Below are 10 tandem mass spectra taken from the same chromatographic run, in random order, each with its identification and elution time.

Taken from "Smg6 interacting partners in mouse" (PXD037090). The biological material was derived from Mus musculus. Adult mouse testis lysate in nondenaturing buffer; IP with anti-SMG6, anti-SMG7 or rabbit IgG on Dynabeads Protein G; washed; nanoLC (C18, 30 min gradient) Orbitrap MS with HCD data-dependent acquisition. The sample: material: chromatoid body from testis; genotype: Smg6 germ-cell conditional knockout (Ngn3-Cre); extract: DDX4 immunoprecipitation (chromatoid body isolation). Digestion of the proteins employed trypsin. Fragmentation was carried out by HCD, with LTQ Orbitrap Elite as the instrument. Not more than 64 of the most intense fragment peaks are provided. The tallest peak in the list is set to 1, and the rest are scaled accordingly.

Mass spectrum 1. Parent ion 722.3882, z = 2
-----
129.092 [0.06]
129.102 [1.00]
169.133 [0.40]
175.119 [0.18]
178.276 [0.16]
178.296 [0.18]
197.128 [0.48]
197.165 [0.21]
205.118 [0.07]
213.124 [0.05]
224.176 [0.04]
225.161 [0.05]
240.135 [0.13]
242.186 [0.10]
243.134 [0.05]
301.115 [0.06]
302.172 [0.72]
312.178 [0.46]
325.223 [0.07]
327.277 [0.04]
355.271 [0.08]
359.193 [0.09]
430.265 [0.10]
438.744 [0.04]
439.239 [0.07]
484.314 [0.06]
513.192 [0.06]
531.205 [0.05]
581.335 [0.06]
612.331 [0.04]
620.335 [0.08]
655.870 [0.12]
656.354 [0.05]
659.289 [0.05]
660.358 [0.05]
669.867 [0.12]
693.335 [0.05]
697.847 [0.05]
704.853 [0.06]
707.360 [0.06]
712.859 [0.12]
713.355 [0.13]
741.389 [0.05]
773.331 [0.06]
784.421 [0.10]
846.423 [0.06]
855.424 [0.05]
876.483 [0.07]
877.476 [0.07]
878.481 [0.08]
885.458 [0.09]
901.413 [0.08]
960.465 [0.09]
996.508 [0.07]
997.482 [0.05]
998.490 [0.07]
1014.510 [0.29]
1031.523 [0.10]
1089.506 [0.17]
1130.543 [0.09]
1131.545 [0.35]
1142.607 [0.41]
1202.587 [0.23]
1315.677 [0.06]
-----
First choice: KIIENGETEKPVS
Assignment confidence: firm
Peak labels: y2+ 205.12; b2-H2O+ 224.18; b2-NH3+ 225.16; b2+ 242.19; ENG internal 301.12; y3+ 302.17; KPV internal 325.22; a3+ 327.28; b3+ 355.27; TEK internal 359.19; y4+ 430.27; b4+ 484.31; b5-NH3+ 581.34; b11++ 620.34; y6+ 660.36; b12++ 669.87; b7+ 784.42; y8+ 846.42; y9+ 960.47; b9-H2O+ 996.51; b9-NH3+ 997.48; b9+ 1014.51; y10+ 1089.51; b10+ 1142.61; y11+ 1202.59; y12+ 1315.68
RT: 8.9 min

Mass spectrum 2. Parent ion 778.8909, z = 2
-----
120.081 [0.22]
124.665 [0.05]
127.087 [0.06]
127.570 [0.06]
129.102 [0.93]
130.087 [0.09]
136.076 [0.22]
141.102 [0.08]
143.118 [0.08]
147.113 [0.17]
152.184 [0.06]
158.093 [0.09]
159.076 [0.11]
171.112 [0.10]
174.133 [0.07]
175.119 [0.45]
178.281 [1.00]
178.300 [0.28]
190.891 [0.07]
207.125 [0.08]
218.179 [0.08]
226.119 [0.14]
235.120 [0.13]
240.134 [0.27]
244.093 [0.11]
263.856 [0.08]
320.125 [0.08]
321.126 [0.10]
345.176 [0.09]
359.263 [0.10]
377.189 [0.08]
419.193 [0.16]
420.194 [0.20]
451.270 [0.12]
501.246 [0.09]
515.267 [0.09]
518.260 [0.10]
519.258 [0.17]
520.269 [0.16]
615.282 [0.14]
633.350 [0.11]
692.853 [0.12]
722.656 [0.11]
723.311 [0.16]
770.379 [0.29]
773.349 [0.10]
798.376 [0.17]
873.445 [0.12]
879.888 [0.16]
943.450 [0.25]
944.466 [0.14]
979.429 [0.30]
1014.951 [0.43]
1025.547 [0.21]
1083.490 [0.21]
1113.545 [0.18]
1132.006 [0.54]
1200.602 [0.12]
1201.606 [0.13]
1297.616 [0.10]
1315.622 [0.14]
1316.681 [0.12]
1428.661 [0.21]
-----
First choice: KNNSGLSFEELYR
Assignment confidence: firm
Peak labels: imm(F) 120.08; imm(Y) 136.08; y1-NH3+ 158.09; y1+ 175.12; b2-NH3+ 226.12; SGLS internal 345.18; y6-NH3++ 420.19; y3+ 451.27; b5+ 501.25; y8-NH3++ 520.27; prec-NH3++ 770.38; y7+ 943.45; y9+ 1113.55; y10+ 1200.60; b11-H2O+ 1201.61; y11-NH3+ 1297.62; y12+ 1428.66
RT: 19.4 min

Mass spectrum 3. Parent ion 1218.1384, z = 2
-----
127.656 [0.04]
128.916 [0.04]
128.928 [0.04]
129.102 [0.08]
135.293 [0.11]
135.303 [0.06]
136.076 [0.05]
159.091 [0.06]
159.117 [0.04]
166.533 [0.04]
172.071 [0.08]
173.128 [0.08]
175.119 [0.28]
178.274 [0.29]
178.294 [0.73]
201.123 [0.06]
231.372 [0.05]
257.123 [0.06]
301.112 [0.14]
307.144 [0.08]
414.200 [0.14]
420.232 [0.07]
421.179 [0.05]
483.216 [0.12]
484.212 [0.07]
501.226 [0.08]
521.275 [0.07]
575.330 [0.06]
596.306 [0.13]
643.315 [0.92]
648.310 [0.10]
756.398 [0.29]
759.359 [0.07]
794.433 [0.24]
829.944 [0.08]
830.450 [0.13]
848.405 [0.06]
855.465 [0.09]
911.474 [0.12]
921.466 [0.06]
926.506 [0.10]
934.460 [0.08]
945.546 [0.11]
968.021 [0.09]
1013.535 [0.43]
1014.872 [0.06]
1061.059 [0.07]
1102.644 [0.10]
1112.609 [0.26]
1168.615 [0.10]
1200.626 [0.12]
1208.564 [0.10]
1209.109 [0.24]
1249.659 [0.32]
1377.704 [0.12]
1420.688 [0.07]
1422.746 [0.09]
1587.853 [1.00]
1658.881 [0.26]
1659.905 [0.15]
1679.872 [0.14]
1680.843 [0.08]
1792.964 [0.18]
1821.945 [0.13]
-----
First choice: SINGELYAPLQHVSAVLPGGAADR
Assignment confidence: firm
Peak labels: imm(Y) 136.08; NG internal 172.07; a2+ 173.13; y1+ 175.12; b2+ 201.12; GGAA internal 257.12; NGE internal 301.11; INGE internal 414.20; b5-H2O+ 483.22; b5-NH3+ 484.21; b5+ 501.23; PLQHV internal 575.33; b6-H2O+ 596.31; y7+ 643.32; y8+ 756.40; b7-H2O+ 759.36; y16++ 794.43; y17++ 829.94; y17++ M+1 830.45; b8+ 848.41; y9+ 855.47; y18++ 911.47; y10+ 926.51; y19++ 968.02; y11+ 1013.54; y21++ 1061.06; y12+ 1112.61; b11-H2O+ 1168.62; prec-H2O++ 1209.11; y13+ 1249.66; y14+ 1377.70; b13+ 1422.75; y16+ 1587.85; y17+ 1658.88; b16+ 1679.87; b17+ 1792.96; y18+ 1821.95
RT: 26.1 min

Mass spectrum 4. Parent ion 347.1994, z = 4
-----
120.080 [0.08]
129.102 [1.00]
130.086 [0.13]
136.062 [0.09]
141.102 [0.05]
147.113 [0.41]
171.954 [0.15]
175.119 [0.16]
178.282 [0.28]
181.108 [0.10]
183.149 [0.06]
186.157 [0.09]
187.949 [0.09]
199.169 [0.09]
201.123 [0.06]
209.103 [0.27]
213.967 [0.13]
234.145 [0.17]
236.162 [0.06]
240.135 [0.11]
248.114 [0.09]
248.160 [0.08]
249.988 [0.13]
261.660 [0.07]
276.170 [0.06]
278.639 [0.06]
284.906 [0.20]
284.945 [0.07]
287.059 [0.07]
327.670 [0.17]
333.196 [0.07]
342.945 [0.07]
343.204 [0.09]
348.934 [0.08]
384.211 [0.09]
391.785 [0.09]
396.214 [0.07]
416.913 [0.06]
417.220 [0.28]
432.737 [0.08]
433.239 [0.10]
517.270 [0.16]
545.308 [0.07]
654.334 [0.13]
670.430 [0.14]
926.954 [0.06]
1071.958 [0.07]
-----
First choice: HAGKKPLHGGQQK
Assignment confidence: firm
Peak labels: y1-H2O+ 129.10; y1-NH3+ 130.09; y1+ 147.11; a2+ 181.11; b2+ 209.10; b3-H2O+ 248.11; b5++ 261.66; y6++ 327.67; prec-NH3++++ 342.95; y7++ 384.21; y12+++ 416.91; y8++ 432.74; y5+ 517.27; y6+ 654.33
RT: 6.0 min

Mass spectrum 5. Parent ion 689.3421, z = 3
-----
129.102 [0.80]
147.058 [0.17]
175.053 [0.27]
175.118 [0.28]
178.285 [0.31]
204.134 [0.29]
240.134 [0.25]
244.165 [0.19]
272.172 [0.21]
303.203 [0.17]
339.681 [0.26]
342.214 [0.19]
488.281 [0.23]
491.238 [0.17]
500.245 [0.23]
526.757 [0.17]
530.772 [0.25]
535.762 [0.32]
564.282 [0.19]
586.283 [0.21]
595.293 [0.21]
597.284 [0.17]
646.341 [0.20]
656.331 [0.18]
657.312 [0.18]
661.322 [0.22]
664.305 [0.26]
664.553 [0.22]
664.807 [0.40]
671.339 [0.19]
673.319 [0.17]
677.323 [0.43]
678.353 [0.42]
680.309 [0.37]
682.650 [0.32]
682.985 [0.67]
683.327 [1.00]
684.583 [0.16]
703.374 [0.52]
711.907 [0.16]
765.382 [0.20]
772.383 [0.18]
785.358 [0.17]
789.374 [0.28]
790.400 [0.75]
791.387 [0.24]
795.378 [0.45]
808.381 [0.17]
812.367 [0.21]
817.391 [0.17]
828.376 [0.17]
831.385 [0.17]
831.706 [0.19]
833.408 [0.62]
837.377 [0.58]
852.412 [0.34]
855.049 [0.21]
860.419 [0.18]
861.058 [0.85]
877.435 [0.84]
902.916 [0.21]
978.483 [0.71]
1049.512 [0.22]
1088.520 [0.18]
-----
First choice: [Acetyl]-ASRKEGTGSTATSSGSAGGAVGK
Assignment confidence: firm
Peak labels: y1-H2O+ 129.10; y2+ 204.13; y3+ 303.20; y6+ 488.28; b10-H2O++ 500.25; b11-H2O++ 535.76; b12-H2O++ 586.28; b12++ 595.29; y8+ 646.34; b6+ 671.34; b14-H2O++ 673.32; prec-H2O+++ 683.33; y9+ 703.37; b7+ 772.38; y10+ 790.40; y11-NH3+ 860.42; y11+ 877.44; y12+ 978.48; y13+ 1049.51; b11+ 1088.52
RT: 7.8 min

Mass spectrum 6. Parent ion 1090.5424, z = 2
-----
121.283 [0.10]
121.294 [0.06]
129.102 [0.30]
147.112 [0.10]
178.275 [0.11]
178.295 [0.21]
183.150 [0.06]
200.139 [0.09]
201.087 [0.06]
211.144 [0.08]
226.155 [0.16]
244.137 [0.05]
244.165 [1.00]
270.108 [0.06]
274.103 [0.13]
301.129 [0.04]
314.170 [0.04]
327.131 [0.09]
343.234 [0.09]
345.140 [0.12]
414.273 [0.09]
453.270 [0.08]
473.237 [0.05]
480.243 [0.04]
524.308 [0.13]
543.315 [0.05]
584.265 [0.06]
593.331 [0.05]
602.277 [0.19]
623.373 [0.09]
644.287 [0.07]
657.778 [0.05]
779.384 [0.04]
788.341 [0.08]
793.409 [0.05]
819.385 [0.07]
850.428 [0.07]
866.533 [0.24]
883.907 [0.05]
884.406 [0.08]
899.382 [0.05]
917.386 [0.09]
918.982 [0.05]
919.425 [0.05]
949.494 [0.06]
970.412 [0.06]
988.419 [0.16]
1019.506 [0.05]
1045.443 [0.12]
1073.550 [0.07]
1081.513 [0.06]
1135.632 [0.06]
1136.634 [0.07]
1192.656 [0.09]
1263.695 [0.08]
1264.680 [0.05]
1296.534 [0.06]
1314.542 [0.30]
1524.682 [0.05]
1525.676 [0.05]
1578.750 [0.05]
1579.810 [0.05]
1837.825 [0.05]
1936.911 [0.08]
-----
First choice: SGEAKEGEEAGPGDPLLEAVPK
Assignment confidence: firm
Peak labels: y1-H2O+ 129.10; y1+ 147.11; PL-CO internal 183.15; AK internal 200.14; EA internal 201.09; PL internal 211.14; y2-H2O+ 226.16; y2+ 244.17; PGD internal 270.11; b3+ 274.10; LEA internal 314.17; b4-H2O+ 327.13; y3+ 343.23; b4+ 345.14; y4+ 414.27; PLLE internal 453.27; b5+ 473.24; PGDPL internal 480.24; PLLEA internal 524.31; y5+ 543.32; b6-H2O+ 584.27; PGDPLL internal 593.33; b6+ 602.28; PLLEAV internal 623.37; b14++ 657.78; b8+ 788.34; b17++ 819.39; y8+ 866.53; b18++ 883.91; b18++ M+1 884.41; b9-H2O+ 899.38; b9+ 917.39; b19++ 919.43; b10-H2O+ 970.41; b10+ 988.42; b11+ 1045.44; y11+ 1135.63; y11+ M+1 1136.63; y12+ 1192.66; y13+ 1263.70; b14-H2O+ 1296.53; b14+ 1314.54; b16+ 1524.68; b16+ M+1 1525.68; b20+ 1936.91
RT: 19.6 min

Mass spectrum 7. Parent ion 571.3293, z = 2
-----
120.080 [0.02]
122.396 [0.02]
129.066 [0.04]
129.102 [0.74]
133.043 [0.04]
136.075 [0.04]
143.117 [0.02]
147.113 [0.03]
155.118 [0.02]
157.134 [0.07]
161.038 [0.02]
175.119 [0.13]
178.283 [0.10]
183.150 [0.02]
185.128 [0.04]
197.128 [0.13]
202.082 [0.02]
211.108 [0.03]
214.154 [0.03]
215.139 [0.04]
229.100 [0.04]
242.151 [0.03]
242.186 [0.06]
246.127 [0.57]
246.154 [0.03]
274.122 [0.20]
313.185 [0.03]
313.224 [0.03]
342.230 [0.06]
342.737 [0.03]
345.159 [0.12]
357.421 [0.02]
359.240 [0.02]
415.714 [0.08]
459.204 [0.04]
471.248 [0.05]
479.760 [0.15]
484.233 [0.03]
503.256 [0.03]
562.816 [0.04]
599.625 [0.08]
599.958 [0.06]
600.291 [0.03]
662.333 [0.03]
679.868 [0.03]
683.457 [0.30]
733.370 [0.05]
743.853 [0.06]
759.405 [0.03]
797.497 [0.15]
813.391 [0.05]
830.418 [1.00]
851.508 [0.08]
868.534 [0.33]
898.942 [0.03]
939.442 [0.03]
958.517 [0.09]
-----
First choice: C[Carbamidomethyl]IANPVKLAR
Assignment confidence: firm
Peak labels: a1+ 133.04; y1+ 175.12; a2+ 246.13; y2+ 246.15; b2+ 274.12; y6++ 342.23; b3+ 345.16; y3+ 359.24; b4+ 459.20; prec-NH3++ 562.82; y6+ 683.46; y7+ 797.50; y8-NH3+ 851.51; y8+ 868.53
Probably co-isolated: ALKPANMLER [z=2] - b2+ 185.13; b3+ 313.22; y5+ 662.33; y6+ 733.37; y7+ 830.42; y8+ 958.52
RT: 12.3 min

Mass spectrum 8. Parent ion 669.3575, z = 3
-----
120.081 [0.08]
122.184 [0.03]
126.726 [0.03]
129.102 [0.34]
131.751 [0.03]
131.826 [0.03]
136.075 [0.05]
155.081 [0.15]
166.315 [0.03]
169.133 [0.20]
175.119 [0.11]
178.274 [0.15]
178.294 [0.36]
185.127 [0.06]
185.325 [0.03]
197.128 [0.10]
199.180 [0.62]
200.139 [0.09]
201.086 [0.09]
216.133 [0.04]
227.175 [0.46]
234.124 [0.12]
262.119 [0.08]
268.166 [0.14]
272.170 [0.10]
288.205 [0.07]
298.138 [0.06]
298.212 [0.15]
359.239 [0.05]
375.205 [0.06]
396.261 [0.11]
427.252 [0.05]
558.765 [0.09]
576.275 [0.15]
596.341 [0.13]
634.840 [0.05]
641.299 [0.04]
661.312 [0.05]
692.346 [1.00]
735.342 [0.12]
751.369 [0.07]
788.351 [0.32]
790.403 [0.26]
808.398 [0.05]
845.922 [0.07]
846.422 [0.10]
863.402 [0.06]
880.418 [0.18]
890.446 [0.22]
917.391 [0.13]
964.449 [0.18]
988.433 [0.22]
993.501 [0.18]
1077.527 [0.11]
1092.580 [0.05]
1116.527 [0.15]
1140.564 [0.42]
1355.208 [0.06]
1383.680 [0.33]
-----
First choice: LLAEPVPGIKAEPDESNAR
Assignment confidence: firm
Peak labels: PG internal 155.08; PV-CO internal 169.13; y1+ 175.12; LA internal 185.13; PV internal 197.13; a2+ 199.18; KA internal 200.14; AE internal 201.09; b2+ 227.18; PGI internal 268.17; AEP internal 298.14; b3+ 298.21; PGIK internal 396.26; b4+ 427.25; y10++ 558.77; y5+ 576.28; PGIKAE internal 596.34; y13++ 692.35; y7+ 788.35; y15++ 790.40; y16-H2O++ 845.92; y16-NH3++ 846.42; y17++ 890.45; y8+ 917.39; y9+ 988.43; y10+ 1116.53; y13+ 1383.68
RT: 16.5 min

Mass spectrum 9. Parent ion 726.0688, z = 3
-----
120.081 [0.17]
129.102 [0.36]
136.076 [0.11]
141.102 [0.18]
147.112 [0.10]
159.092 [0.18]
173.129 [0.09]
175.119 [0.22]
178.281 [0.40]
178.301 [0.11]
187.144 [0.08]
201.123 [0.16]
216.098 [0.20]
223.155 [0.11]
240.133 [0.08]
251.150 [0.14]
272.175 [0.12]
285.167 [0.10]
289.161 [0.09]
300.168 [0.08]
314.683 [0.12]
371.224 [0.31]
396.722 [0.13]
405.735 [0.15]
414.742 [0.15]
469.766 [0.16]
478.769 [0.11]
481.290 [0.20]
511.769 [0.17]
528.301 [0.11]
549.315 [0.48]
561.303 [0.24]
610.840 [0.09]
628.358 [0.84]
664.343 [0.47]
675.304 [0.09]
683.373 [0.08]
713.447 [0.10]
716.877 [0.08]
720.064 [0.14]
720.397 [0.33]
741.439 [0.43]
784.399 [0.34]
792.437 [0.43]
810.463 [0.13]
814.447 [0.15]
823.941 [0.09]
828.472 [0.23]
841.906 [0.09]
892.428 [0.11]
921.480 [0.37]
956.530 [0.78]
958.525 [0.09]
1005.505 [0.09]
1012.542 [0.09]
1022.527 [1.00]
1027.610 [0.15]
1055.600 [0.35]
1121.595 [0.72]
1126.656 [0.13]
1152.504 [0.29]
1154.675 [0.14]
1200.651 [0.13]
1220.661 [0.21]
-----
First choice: RQPVFISQVVTEKDFLNR
Assignment confidence: firm
Peak labels: imm(F) 120.08; IS-CO internal 173.13; y1+ 175.12; IS internal 201.12; SQ internal 216.10; b2+ 285.17; y2+ 289.16; b5++ 314.68; b6++ 371.22; y6++ 396.72; b7-H2O++ 405.74; b7++ 414.74; b8-H2O++ 469.77; b8++ 478.77; b4+ 481.29; y8++ 511.77; b9++ 528.30; y4+ 549.32; y9++ 561.30; y10++ 610.84; b5+ 628.36; y5+ 664.34; a6+ 713.45; prec-H2O+++ 720.06; prec-NH3+++ 720.40; b6+ 741.44; y6+ 792.44; b7-H2O+ 810.46; b14++ 814.45; b7+ 828.47; y7+ 921.48; b8+ 956.53; y8-NH3+ 1005.51; y8+ 1022.53; a9+ 1027.61; b9+ 1055.60; y9+ 1121.60; b10+ 1154.68; y10+ 1220.66
RT: 22.4 min

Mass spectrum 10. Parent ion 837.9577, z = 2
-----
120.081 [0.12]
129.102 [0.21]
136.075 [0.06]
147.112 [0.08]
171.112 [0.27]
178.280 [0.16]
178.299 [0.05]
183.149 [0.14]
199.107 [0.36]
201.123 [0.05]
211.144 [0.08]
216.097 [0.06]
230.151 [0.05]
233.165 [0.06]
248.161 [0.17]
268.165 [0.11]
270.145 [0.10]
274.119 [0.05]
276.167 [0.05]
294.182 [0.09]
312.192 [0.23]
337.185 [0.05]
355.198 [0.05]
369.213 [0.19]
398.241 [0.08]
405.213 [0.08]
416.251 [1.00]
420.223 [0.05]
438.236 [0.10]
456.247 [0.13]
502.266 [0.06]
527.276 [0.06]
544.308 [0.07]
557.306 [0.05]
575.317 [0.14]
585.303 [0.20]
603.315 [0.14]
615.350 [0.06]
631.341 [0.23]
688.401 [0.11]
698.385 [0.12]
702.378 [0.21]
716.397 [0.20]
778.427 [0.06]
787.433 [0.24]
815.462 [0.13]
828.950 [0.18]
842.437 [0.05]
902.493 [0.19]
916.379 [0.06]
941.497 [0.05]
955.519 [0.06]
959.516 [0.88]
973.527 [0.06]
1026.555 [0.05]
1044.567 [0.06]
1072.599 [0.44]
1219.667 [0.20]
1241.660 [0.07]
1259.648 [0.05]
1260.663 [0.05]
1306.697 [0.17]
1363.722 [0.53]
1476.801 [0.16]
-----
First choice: TPIGSFLGSLASQPATK
Assignment confidence: firm
Peak labels: imm(F) 120.08; y1-H2O+ 129.10; y1+ 147.11; a2+ 171.11; PI-CO internal 183.15; b2+ 199.11; SL internal 201.12; PI internal 211.14; SQ internal 216.10; y2-H2O+ 230.15; y2+ 248.16; PIG internal 268.17; PAT internal 270.15; b3-H2O+ 294.18; b3+ 312.19; PIGS internal 355.20; b4+ 369.21; y4-H2O+ 398.24; IGSF internal 405.21; y4+ 416.25; b5-H2O+ 438.24; b5+ 456.25; PIGSF internal 502.27; y5+ 544.31; a6+ 575.32; b6-H2O+ 585.30; b6+ 603.32; PIGSFL internal 615.35; y6+ 631.34; a7+ 688.40; b7-H2O+ 698.39; y7+ 702.38; b7+ 716.40; y16-H2O++ 778.43; y16++ 787.43; y8+ 815.46; prec-H2O++ 828.95; b9-H2O+ 842.44; y9+ 902.49; y10-H2O+ 941.50; b10-H2O+ 955.52; y10+ 959.52; b10+ 973.53; b11-H2O+ 1026.56; b11+ 1044.57; y11+ 1072.60; y12+ 1219.67; b13-H2O+ 1241.66; y13+ 1306.70; y14+ 1363.72; y15+ 1476.80
RT: 27.6 min